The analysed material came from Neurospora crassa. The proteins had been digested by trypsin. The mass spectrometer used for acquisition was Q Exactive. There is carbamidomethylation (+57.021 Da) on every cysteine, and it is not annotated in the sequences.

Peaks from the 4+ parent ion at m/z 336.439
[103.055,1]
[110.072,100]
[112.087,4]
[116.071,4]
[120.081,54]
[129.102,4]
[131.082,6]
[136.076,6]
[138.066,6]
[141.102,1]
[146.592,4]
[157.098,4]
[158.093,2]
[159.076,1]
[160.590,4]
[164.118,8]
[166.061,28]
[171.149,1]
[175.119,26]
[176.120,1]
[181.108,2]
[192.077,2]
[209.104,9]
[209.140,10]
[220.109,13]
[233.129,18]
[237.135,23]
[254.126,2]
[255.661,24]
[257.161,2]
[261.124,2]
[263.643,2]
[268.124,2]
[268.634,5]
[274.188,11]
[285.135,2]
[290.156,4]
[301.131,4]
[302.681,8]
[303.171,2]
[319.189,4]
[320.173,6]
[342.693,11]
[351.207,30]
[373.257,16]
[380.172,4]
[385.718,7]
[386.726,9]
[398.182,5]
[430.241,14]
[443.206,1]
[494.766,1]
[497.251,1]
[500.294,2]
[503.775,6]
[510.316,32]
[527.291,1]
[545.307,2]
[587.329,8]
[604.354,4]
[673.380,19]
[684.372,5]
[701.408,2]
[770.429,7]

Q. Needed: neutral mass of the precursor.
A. Computed: 1341.727 Da. Method: (m/z − 1.00728) × 4.

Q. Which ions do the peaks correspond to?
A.
175.119 → y1
604.354 → y5
302.681 → y5++
701.408 → y6
351.207 → y6++
386.726 → y7++
430.241 → y8++
503.775 → y9++
158.093 → y1-NH3
500.294 → y4-NH3
587.329 → y5-NH3
342.693 → y6-NH3++
494.766 → y9-H2O++
319.189 → b3-H2O
320.173 → b3-NH3
160.590 → b3-NH3++
131.082 → SA-CO internal
159.076 → SA internal
181.108 → AH-CO internal
209.104 → AH internal
285.135 → HF internal
443.206 → AHFS internal
527.291 → PSSVR internal
110.072 → immonium H
112.087 → immonium R-NH3
120.081 → immonium F
176.120 → y1 M+1

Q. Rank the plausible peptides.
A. {"KAHFSAPSSVRR": 0.98}

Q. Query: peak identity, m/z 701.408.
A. m/z 701.408 = y6; the last 6 residues (PSSVRR), charge 1+.

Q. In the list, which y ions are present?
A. y1, y5, y6, y7, y8 and y9.

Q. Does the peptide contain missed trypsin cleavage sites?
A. No cut occurred after K1 and R11, so the count is 2.